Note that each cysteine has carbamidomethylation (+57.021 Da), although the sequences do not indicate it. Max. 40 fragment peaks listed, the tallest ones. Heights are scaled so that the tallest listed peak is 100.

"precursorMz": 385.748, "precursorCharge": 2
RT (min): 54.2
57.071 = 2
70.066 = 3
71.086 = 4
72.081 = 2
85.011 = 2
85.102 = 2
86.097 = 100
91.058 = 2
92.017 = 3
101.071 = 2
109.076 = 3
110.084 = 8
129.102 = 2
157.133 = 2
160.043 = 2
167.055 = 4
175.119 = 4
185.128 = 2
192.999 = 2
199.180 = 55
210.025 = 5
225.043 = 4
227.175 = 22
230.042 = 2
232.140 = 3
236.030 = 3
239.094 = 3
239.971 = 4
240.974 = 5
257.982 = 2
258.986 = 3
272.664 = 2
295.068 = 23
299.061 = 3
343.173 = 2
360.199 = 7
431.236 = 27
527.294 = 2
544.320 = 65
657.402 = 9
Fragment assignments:
m/z 175.12: y1 +R
m/z 232.14: y2 +G
m/z 360.20: y3 +Q
m/z 431.24: y4 +A
m/z 544.32: y5 +L
m/z 272.66: y5++
m/z 657.40: y6 +L
m/z 227.18: b2 +LL
m/z 343.17: y3-NH3
m/z 527.29: y5-NH3
m/z 199.18: a2
m/z 157.13: internal LA-CO
m/z 185.13: internal LA
m/z 86.10: imm L/I
m/z 101.07: imm Q
Peptide call: LLLAQGR
Confidence in the match: firm
Alternatives: none
Calculated monoisotopic mass: 769.4810 Da | Explained intensity: 76% | Cleavages seen: 6 of 6 | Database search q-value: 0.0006 | Protein: L-serine dehydratase 1 (sdaA, P16095) | Protein positions: 96-102 | Taxon: Escherichia coli | Neutral mass: 769.481 Da | Residues whose order the peaks leave open: none

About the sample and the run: Derived from Escherichia coli. Proteolysis was carried out with trypsin. Acquired on Q Exactive.